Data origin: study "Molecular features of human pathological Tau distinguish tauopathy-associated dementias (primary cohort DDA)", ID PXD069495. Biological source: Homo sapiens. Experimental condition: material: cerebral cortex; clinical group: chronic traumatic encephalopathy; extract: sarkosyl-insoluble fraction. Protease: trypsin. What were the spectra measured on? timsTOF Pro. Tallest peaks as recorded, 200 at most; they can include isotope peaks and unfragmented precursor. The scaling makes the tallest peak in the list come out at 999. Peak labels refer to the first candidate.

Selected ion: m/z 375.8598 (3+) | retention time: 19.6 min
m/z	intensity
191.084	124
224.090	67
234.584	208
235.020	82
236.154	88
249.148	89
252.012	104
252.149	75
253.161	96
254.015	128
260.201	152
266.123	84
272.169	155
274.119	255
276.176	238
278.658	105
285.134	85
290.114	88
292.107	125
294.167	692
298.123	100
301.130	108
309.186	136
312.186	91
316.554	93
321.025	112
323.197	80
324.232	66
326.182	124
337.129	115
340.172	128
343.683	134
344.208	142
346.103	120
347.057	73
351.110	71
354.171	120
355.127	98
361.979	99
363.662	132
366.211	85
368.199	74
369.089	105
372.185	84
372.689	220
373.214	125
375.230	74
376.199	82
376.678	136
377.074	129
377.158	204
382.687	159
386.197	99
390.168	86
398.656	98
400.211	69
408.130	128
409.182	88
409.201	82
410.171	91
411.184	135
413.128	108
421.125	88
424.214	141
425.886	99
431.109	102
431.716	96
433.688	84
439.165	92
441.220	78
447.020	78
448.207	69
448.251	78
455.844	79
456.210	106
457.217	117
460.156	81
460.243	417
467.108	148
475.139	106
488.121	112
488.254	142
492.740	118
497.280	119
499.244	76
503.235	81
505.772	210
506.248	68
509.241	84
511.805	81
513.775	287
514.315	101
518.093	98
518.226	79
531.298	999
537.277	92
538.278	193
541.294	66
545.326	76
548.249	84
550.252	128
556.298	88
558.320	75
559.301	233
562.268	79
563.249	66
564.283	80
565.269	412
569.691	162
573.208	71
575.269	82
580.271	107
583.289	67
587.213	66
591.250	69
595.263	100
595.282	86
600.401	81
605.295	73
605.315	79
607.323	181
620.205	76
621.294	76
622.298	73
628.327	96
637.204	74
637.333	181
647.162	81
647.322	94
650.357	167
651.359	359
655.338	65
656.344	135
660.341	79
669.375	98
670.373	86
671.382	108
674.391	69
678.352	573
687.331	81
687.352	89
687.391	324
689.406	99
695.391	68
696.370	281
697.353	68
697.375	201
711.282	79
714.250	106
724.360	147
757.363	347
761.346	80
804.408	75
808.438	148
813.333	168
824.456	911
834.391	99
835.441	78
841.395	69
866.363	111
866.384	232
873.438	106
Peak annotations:
y2: 260.201
y4: 531.298
y5: 687.391
y5++: 344.208
y6: 824.456
y7++: 505.772
b3: 439.165
b4: 595.282
b6: 866.363
b6++: 433.688
a2: 274.119
a3: 411.184
internal RPC(pam)L: 541.294
internal HRPC(pam): 565.269
Shortlist:
1. DWHRPC(pam)LK, 0.95
Mods: propionamide on C6; Backbone bonds with an ion: 5 of 7; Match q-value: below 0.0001; Protein: Cysteine-rich protein 1 (CRIP1, P50238); Position in protein: 23-30; Organism: Homo sapiens